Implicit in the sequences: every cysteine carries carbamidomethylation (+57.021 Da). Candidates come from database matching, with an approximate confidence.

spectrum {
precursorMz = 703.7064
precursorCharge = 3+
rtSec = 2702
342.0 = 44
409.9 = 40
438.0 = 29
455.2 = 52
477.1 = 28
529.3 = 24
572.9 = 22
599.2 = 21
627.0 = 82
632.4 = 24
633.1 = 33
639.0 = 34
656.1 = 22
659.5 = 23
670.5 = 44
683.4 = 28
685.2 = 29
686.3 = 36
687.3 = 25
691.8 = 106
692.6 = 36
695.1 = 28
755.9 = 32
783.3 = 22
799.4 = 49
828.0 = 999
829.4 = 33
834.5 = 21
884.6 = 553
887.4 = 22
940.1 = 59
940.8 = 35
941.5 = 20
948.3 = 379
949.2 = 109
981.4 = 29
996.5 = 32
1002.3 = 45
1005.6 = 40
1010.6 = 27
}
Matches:
- VNQIGSLTETFEAIEMAKK [good, 90%]
Error: +7.1 ppm; Matched intensity: 67%; Bond coverage: 6 of 18; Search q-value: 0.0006; Protein's organism: Trichococcus patagoniensis; Neutral mass: 2108.097 Da; Order taken from the database: L7-K19
Identified fragments:
455.2: b4
599.2: b6
627.0: y17-H2O^3 or y17-NH3^3
755.9: y13^2
799.4: y14^2
828.0: y15^2
884.6: y16^2
948.3: y17^2
1005.6: y18^2

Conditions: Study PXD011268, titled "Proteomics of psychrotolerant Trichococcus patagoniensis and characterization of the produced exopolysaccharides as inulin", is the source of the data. The origin of the sample is Trichococcus patagoniensis. The sample: strain: DSM 18806T; material: cells; treatment: growth at 0 °C; extract: French press lysate, in-gel tryptic digest; fraction: gel slice d. Cleaved with trypsin. The fragmentation method was CID, and the measurements were made on LTQ Orbitrap. Fragment masses are of low resolution, good to about 0.5 m/z.